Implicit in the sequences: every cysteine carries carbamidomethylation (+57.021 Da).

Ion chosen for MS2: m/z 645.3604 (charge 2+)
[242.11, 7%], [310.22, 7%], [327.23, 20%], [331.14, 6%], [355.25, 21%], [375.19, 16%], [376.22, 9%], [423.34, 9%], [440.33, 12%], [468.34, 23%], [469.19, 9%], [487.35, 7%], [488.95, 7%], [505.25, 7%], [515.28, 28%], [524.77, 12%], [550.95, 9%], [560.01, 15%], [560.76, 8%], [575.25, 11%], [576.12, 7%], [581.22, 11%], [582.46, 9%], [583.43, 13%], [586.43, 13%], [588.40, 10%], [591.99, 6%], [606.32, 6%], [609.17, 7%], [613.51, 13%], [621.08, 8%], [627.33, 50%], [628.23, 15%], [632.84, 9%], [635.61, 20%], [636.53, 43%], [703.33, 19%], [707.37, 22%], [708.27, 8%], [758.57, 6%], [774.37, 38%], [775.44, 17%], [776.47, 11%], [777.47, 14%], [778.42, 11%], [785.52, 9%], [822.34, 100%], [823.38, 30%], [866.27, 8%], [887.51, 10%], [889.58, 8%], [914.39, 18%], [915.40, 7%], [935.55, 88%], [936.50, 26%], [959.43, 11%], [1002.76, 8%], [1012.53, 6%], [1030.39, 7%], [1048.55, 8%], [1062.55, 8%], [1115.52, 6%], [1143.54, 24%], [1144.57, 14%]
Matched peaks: 327.23 [a4], 331.14 [y3], 355.25 [b4], 440.33 [a5], 468.34 [b5], 469.19 [b5 iso1], 524.77 [y9 2+], 583.43 [b6], 588.40 [y5-H2O], 606.32 [y5], 636.53 [precursor-H2O 2+], 707.37 [y6], 708.27 [y6 iso1], 822.34 [y7], 823.38 [y7 iso1], 935.55 [y8], 936.50 [y8 iso1], 959.43 [b9], 1012.53 [b10-H2O], 1048.55 [y9], 1143.54 [b11], 1144.57 [b11 iso1]
Candidates: {"LGALLDTM[Oxidation]QALK": "very strong, 99%"}
Matched intensity: 50%
Backbone bonds with an ion: 7 of 11
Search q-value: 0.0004
Neutral mass: 1288.706 Da
Order not fixed by the main ion series: L1-A3, M8-Q9, A10-L11

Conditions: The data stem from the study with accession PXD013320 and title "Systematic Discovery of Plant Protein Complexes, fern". The biological source of the sample is Ceratopteris richardii. Experimental condition: run type: fraction series; material: frond extract; extract: native extract, size exclusion chromatography. The digesting enzyme was trypsin. Instrument of acquisition: Orbitrap Fusion. Expect fragment mass errors of up to 0.5 m/z.